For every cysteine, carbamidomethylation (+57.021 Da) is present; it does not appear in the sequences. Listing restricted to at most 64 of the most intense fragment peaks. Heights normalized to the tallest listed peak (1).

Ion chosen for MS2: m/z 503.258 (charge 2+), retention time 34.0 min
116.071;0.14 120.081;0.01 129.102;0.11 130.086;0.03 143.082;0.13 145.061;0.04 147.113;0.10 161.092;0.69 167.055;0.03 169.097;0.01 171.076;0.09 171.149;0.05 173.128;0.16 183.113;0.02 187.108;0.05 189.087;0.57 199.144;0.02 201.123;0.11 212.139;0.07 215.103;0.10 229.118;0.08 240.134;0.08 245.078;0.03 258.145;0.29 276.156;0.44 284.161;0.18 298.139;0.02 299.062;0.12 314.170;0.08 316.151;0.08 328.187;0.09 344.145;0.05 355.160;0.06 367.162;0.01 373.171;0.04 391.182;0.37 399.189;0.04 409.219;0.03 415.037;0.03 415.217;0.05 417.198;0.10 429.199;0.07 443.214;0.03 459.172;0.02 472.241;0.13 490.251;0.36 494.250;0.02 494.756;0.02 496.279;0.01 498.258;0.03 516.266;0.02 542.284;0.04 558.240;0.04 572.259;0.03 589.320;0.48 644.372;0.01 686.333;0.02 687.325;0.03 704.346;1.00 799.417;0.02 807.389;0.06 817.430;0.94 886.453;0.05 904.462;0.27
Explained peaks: y1 +K (147.113), y2 +E (276.156), y3 +D (391.182), y4 +V (490.251), y5 +V (589.320), y6 +D (704.346), y7 +L (817.430), y7^2+ (409.219), y8 +S (904.462), b2 +TS (189.087), b4 +LD (417.198), b5 +V (516.266), y1-H2O (129.102), y1-NH3 (130.086), y2-H2O (258.145), y3-H2O (373.171), y4-H2O (472.241), y6-H2O (686.333), y6-NH3 (687.325), y7-H2O (799.417), y8-H2O (886.453), b2-H2O (171.076), b3-H2O (284.161), b4-H2O (399.189), b5-H2O (498.258), a2 (161.092), precursor-H2O^2+ (494.250), int VV-CO (171.149), int SL-CO (173.128), int SL-H2O (183.113), int DV-CO (187.108), int VV (199.144), int SL (201.123), int DV (215.103), int LD (229.118), int DE (245.078), int SLD-H2O (298.139), int DVV (314.170), int SLD (316.151), int LDV (328.187), int VDE (344.145), int SLDV (415.217), int DVVD (429.199), int VVDE (443.214), precursor-H2O^2+ 13C (494.756)
Candidates:
#1 TSLDVVDEK, very strong, 99%
Elemental formula: C42H72N10O18
Calculated monoisotopic mass: 1004.5026 Da
Intensity explained: 89%
Bond coverage: 8 of 8
Protein: Trafficking protein particle complex subunit 2-like protein (TRAPPC2L, Q9UL33)
Protein positions: 34-42
Residues whose order the peaks leave open: none

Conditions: Derived from Homo sapiens. Ions fragmented via HCD.